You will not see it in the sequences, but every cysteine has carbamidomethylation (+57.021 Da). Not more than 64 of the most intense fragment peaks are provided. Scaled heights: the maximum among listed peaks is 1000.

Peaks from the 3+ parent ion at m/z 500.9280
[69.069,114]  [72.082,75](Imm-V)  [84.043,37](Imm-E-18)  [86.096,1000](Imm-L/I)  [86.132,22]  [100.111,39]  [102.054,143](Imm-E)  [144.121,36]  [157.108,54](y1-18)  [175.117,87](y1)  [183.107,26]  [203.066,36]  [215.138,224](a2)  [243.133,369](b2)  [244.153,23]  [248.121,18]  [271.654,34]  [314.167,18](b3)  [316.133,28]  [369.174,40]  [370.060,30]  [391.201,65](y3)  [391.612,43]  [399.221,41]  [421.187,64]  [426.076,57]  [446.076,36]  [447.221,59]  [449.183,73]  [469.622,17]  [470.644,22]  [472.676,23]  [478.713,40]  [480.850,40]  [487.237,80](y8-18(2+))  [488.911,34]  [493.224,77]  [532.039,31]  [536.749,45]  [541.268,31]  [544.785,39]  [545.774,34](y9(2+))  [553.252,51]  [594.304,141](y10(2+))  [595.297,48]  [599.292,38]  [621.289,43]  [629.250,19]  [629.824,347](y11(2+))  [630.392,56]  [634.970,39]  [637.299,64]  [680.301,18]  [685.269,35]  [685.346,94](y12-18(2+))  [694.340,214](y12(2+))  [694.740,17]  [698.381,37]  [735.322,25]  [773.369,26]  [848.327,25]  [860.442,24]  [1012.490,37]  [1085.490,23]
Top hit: IEAPVRDTEVTDR
Match confidence: 99%
Could also be: none found
PTMs: none
Elemental formula: C62H105N19O24
Monoisotopic mass: 1499.7580 Da
Precursor mass error: +2.8 ppm
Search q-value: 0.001
Species: Haloferax mediterranei

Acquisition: Species of origin: Haloferax mediterranei ATCC 33500. Sample details: strain: R-4 (ATCC 33500); material: membrane fraction (detergent micelles); genotype: wild type; treatment: anaerobic with 50 mM nitrate (denitrifying); time: 6 days anaerobic incubation; medium: 20% salt water with 0.5% yeast extract; extract: Triton X-100 solubilised membrane proteins; method: reversed-phase peptide LC, positive ESI QTOF, Auto MS/MS. The sample was digested using trypsin. For these spectra the fragmentation method was CID.